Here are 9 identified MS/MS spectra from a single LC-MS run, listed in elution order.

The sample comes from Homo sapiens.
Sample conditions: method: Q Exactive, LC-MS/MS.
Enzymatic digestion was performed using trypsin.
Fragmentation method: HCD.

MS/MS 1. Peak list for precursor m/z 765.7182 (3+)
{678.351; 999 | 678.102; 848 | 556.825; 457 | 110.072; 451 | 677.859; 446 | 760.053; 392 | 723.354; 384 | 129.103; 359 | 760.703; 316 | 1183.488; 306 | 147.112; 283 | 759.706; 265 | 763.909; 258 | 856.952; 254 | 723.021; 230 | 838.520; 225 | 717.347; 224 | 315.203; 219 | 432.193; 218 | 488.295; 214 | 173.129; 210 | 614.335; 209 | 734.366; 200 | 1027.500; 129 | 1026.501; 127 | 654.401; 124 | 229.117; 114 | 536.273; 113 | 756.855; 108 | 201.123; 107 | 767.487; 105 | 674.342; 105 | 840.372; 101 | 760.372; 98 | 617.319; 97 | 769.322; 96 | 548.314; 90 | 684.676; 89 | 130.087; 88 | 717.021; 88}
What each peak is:
mz,ion
147.112,y1 +K
654.401,y5
767.487,y6 +L
838.520,y7 +A
488.295,y8^2 +H
556.825,y9^2 +H
614.335,y10^2 +D
763.909,y13^2 +ALD
856.952,y14^2 +W
1026.501,y17^2 +SDH
684.676,y17^3
769.322,b7
840.372,b8 +A
1183.488,b11 +LDD
129.103,y1-H2O
130.087,y1-NH3
548.314,y9-NH3^2
759.706,precursor-H2O^3
760.053,precursor-NH3^3
201.123,internal-LD-CO
229.117,internal-LD
110.072,immonium H
Interpretation: SGVSDHWALDDHHALHLTRK - very strong
Backbone bonds with an ion: 11 of 19
Taxon: Homo sapiens

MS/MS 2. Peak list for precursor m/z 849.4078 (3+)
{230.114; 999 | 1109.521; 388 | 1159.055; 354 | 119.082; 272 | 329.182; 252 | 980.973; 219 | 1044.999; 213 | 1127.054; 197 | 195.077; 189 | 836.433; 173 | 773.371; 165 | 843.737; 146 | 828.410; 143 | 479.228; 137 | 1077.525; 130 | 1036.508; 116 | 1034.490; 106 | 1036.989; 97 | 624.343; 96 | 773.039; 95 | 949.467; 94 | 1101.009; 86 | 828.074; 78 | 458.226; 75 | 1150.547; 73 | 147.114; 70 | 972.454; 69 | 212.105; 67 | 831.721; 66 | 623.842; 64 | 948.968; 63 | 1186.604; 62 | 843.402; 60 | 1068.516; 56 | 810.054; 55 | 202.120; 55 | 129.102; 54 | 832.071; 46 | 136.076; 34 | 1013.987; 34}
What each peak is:
mz,ion
147.114,y1 +K
479.228,y4 +AM[Oxidation]N
623.842,y11^2
836.433,y15^2
980.973,y17^2 +C[Carbamidomethyl]E
1044.999,y18^2 +Q
1109.521,y19^2 +E
1159.055,y20^2 +V
773.039,y20^3
230.114,b2 +TQ
329.182,b3 +V
458.226,b4 +E
1034.490,b18^2
129.102,y1-H2O
948.968,y17-CH4SO^2
972.454,y17-NH3^2
1077.525,y19-CH4SO^2
1101.009,y19-NH3^2
1127.054,y20-CH4SO^2
1150.547,y20-NH3^2
212.105,b2-H2O
202.120,a2
828.074,precursor-CH4SO^3
843.402,precursor-H2O^3
843.737,precursor-NH3^3
624.343,y11^2 M+1
773.371,y20^3 M+1
828.410,precursor-CH4SO^3 M+1
949.467,y17-CH4SO^2 M+1
Interpretation: TQVEQC[Carbamidomethyl]EPVNDAVRRAVDAM[Oxidation]NK - strong
Backbone bonds with an ion: 8 of 21
Taxon: Homo sapiens

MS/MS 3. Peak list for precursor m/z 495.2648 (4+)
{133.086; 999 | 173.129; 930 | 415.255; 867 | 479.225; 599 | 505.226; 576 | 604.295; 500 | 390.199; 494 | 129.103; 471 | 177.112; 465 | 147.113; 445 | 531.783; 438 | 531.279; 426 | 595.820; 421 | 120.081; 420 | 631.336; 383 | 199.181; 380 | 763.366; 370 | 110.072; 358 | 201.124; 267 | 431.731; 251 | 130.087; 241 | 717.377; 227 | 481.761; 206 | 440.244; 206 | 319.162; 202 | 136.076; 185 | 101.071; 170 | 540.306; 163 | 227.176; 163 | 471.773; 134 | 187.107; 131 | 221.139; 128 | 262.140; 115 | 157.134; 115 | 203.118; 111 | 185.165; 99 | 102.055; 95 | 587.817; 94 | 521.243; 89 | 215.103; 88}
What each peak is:
mz,ion
147.113,y1 +K
262.140,y2 +D
319.162,y3 +G
390.199,y4 +A
505.226,y5 +D
604.295,y6 +V
717.377,y7 +L
201.124,b2 +SI
595.820,b10^2
631.336,b11^2 +A
129.103,y1-H2O
130.087,y1-NH3
173.129,a2
187.107,internal-VD-CO
215.103,internal-VD
101.071,immonium Q
102.055,immonium E
110.072,immonium H
Interpretation: SIPTHREIQQALVDAGDK - very strong
Backbone bonds with an ion: 9 of 17
Taxon: Homo sapiens

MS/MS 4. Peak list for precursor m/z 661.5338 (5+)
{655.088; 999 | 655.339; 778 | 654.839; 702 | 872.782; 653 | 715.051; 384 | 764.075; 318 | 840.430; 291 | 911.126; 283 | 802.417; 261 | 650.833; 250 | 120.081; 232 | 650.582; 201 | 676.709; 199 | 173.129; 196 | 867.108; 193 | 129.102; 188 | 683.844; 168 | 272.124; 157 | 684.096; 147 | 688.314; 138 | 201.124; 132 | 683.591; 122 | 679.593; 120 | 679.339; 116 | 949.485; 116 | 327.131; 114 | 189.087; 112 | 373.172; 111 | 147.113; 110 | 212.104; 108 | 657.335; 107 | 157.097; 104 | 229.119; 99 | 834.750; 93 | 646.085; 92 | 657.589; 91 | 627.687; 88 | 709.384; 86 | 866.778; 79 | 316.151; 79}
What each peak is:
mz,ion
147.113,y1 +K
627.687,y17^3
676.709,y18^3 +F
715.051,y19^3 +D
764.075,y20^3 +F
802.417,y21^3 +D
840.430,y22^3 +N
872.782,y23^3 +P
911.126,y24^3 +D
157.097,b2 +VG
272.124,b3 +D
373.172,b4 +T
688.314,b7 +SLD
709.384,y6-NH3
129.102,a2
173.129,internal-SL-CO
189.087,internal-TS
201.124,internal-SL
212.104,internal-PN
229.119,internal-LD
316.151,internal-SLD
327.131,internal-DPN
120.081,immonium F
Interpretation: VGDTSLDPNDFDFTVTGRGSPSRREQKPPK - strong
Backbone bonds with an ion: 12 of 29
Taxon: Homo sapiens

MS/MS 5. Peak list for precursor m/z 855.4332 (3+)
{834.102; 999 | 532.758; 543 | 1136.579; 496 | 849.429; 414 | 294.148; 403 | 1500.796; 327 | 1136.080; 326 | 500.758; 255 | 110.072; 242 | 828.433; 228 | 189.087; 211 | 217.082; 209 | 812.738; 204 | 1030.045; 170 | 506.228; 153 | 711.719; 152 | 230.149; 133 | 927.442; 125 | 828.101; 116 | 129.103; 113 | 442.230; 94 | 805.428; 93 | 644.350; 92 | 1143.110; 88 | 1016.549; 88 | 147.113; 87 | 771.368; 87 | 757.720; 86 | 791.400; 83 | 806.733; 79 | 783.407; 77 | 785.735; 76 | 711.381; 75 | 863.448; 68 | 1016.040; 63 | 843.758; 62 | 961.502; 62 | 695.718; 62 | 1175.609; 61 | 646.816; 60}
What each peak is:
mz,ion
147.113,y1 +K
294.148,y2 +M[Oxidation]
506.228,y4 +PD
927.442,y8
532.758,y9^2 +H
646.816,y11^2 +LD
1016.040,y18^2
783.407,y21^3 +TDT
217.082,b2 +SE
1500.796,b14
961.502,b18^2
1030.045,b19^2 +H
1136.080,b21^2 +PD
129.103,y1-H2O
230.149,y2-CH4SO
442.230,y4-CH4SO
863.448,y8-CH4SO
500.758,y9-CH4SO^2
189.087,a2
834.102,precursor-CH4SO^3
849.429,precursor-H2O^3
110.072,immonium H
1016.549,y18^2 M+1
1136.579,b21^2 M+1
Interpretation: SETDTSLIRGLVLDHGARHPDM[Oxidation]K - strong
Backbone bonds with an ion: 9 of 22
Taxon: Homo sapiens

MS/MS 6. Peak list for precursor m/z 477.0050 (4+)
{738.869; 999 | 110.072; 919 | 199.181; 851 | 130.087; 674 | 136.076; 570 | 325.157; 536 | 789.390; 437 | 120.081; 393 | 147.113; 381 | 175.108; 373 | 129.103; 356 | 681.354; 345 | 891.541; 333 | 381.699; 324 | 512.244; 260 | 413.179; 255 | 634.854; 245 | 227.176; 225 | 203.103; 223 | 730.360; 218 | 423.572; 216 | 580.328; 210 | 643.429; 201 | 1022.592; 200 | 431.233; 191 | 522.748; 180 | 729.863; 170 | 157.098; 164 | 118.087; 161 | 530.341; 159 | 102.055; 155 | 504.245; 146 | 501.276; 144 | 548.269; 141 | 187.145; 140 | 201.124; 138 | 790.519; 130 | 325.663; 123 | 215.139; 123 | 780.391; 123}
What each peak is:
mz,ion
147.113,y1 +K
530.341,y4 +QRV
643.429,y5 +L
891.541,y7 +TF
1022.592,y8 +M
580.328,y9^2 +H
681.354,y11^2 +SD
738.869,y12^2 +N[Deamidated]
789.390,y13^2 +T
227.176,b2 +LL
129.103,y1-H2O
130.087,y1-NH3
729.863,y12-H2O^2
730.360,y12-NH3^2
780.391,y13-H2O^2
199.181,a2
175.108,internal-TT-CO
187.145,internal-LT-CO
203.103,internal-TT
215.139,internal-LT
110.072,immonium H
120.081,immonium F
Interpretation: LLTTN[Deamidated]SDHMTFLQRVK - very strong
Backbone bonds with an ion: 10 of 15

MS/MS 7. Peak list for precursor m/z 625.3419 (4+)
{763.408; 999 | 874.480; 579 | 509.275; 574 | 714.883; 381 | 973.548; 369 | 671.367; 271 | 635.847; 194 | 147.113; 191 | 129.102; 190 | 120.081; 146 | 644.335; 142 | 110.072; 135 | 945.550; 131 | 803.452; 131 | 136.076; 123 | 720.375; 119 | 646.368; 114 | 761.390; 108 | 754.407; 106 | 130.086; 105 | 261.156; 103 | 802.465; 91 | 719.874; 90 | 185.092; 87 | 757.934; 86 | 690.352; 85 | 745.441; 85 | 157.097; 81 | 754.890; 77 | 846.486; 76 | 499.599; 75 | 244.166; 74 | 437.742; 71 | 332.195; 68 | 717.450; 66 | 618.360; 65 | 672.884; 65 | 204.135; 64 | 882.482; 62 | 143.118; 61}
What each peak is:
mz,ion
147.113,y1 +K
204.135,y2 +G
261.156,y3 +G
332.195,y4 +A
644.335,y8
635.847,y14^2
671.367,y15^2 +A
714.883,y16^2 +S
763.408,y17^2 +P
509.275,y17^3
874.480,b8
437.742,b8^2
973.548,b9 +V
129.102,y1-H2O
130.086,y1-NH3
882.482,y10-NH3
754.407,y17-H2O^2
754.890,y17-NH3^2
846.486,a8
945.550,a9
157.097,internal-PS-CO
185.092,internal-PS
136.076,immonium Y
Interpretation: LDYRALAAVPSAGSVQRVPSGAAGGK - strong
Backbone bonds with an ion: 10 of 25
Taxon: Homo sapiens

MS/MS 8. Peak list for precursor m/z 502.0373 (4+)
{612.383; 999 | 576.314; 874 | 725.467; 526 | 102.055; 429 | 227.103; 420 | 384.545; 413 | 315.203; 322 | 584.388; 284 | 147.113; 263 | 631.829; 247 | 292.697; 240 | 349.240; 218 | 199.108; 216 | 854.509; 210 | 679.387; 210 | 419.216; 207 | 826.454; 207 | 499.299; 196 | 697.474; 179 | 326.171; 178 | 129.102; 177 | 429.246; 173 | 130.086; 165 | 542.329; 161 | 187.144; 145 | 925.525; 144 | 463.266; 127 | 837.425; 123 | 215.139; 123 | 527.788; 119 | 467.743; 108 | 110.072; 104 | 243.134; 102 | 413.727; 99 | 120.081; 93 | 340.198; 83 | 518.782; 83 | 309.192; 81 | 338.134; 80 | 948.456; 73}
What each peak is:
mz,ion
147.113,y1 +K
315.203,y3 +PA
429.246,y4 +N
542.329,y5 +L
679.387,y6 +H
340.198,y6^2
826.454,y7 +F
925.525,y8 +V
463.266,y8^2
527.788,y9^2 +E
576.314,y10^2 +P
384.545,y10^3
215.139,b2 +TL
499.299,b5 +RAG
612.383,b6 +L
725.467,b7 +L
854.509,b8 +E
129.102,y1-H2O
130.086,y1-NH3
518.782,y9-H2O^2
631.829,y11-H2O^2
187.144,a2
584.388,a6
697.474,a7
199.108,internal-EP-CO
227.103,internal-EP
243.134,internal-LE
326.171,internal-PEV
102.055,immonium E
110.072,immonium H
120.081,immonium F
Interpretation: TLRAGLLEPEVFHLNPAK - very strong
Backbone bonds with an ion: 13 of 17
Taxon: Homo sapiens

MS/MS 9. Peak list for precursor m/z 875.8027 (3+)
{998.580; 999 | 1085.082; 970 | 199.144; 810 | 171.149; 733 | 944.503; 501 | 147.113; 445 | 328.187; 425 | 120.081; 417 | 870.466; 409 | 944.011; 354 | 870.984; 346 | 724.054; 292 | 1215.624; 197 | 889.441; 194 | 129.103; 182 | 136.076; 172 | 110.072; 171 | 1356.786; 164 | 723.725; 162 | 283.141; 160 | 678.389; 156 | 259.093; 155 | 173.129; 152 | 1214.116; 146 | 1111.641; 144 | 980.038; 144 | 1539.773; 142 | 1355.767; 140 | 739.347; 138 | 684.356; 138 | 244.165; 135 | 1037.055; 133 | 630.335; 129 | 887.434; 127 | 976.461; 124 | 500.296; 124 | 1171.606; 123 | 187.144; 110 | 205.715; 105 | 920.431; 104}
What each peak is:
mz,ion
147.113,y1 +K
998.580,y9
1111.641,y10 +L
1355.767,y12 +PF
678.389,y12^2
870.466,y16^2
944.011,y17^2 +F
1085.082,y20^2 +PNA
1214.116,y22^2 +EE
199.144,b2 +VV
328.187,b3 +E
739.347,b7
129.103,y1-H2O
171.149,a2
259.093,internal-EE
283.141,internal-PNA
120.081,immonium F
Interpretation: VVEEPNAFGVNNPFLPQASRLQAK - strong
Backbone bonds with an ion: 9 of 23
Taxon: Homo sapiens